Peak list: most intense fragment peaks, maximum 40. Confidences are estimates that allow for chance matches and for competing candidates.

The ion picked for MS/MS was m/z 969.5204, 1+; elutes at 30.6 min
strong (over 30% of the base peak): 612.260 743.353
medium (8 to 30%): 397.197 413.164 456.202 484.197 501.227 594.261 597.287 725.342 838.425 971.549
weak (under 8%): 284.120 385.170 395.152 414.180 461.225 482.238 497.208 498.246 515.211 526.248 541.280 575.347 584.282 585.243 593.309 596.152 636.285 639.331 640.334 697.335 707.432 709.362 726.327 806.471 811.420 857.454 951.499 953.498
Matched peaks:
  743.353 y7
  639.331 b6
  838.425 b8 +AQ
  725.342 y7-H2O
  726.327 y7-NH3
  951.499 precursor-H2O
  284.120 int(PDA)
  413.164 int(PDAE)
  484.197 int(PDAEA)
  612.260 int(PDAEAQ)
Assignment: LLPDAEAQL (90%)
Molecular formula: C43H72N10O15; Precursor error: -4.9 ppm; Explained intensity: 59%; Organism: Homo sapiens; Neutral mass: 968.513 Da

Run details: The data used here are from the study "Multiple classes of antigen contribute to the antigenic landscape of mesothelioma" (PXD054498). organism=Homo sapiens. Experimental condition: material: pleural effusion cells; clinical group: epithelioid malignant pleural mesothelioma; extract: HLA class I peptides (W6/32 immunoprecipitation). The experiment did not involve protease digestion of the sample. These spectra were measured on Bruker Daltonics timsTOF series.